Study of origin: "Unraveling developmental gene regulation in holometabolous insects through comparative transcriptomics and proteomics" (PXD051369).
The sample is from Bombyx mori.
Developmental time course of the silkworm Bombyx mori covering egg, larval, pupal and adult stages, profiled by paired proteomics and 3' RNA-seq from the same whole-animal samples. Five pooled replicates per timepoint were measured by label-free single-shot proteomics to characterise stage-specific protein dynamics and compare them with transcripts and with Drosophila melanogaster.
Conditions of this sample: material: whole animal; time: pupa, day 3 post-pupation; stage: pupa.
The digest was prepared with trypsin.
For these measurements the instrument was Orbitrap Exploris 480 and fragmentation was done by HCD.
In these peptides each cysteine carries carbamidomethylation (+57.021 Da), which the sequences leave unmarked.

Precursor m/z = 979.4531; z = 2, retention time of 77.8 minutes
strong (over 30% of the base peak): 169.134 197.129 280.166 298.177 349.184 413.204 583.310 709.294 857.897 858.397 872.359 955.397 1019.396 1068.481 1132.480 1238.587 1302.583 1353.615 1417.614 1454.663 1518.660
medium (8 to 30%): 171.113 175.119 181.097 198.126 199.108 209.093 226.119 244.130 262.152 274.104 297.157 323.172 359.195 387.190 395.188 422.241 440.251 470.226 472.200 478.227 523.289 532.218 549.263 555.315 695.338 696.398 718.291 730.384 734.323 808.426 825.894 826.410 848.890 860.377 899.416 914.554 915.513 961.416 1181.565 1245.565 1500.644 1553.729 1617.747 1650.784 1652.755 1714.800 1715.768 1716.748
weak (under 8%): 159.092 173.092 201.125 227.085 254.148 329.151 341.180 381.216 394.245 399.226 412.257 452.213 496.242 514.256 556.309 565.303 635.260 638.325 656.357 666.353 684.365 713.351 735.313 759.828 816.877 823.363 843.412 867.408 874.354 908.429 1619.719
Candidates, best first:
  AATPVTDGIIM(ox)YCAESSR 0.99
Modifications: oxidation on M11; Formula: C81H132N22O30S2; Cleavages seen: 15 of 17; Precursor neutral mass: 1956.892 Da; Order not fixed by the main ion series: A1-T3
Peak identities:
- int. PV-CO, 169.13
- int. GI, 171.11
- int. AT, 173.09
- y(1), 175.12
- int. TP-H2O, 181.10
- int. PV, 197.13
- int. TP, 199.11
- int. VT, 201.13
- b(3)-H2O, 226.12
- b(3), 244.13
- y(2), 262.15
- int. TDG, 274.10
- int. TPV-H2O, 280.17
- int. TPV, 298.18
- b(4)-H2O, 323.17
- b(4), 341.18
- y(3), 349.18
- int. TDGI, 387.19
- int. TPVT, 399.23
- a(5), 412.26
- int. PVTD, 413.20
- b(5)-H2O, 422.24
- b(5), 440.25
- int. PVTDG, 470.23
- y(4), 478.23
- b(6)-H2O, 523.29
- y(5), 549.26
- int. PVTDGI, 583.31
- b(8)-H2O, 695.34
- y(6), 709.29
- b(8), 713.35
- y(13)^2, 759.83
- b(9)-H2O, 808.43
- y(15)-CH4SO^2, 825.89
- y(15)-H2O^2, 848.89
- y(15)^2, 857.90
- y(15)^2 M+1, 858.40
- y(7), 872.36
- y(16)-H2O^2, 899.42
- y(8)-CH4SO, 955.40
- y(8), 1019.40
- y(9)-CH4SO, 1068.48
- y(9), 1132.48
- y(10)-CH4SO, 1181.57
- y(11)-CH4SO, 1238.59
- y(10), 1245.57
- y(11), 1302.58
- y(12)-CH4SO, 1353.62
- y(12), 1417.61
- y(13)-CH4SO, 1454.66
- y(13)-H2O, 1500.64
- y(13), 1518.66
- y(14)-CH4SO, 1553.73
- y(15)-CH4SO, 1650.78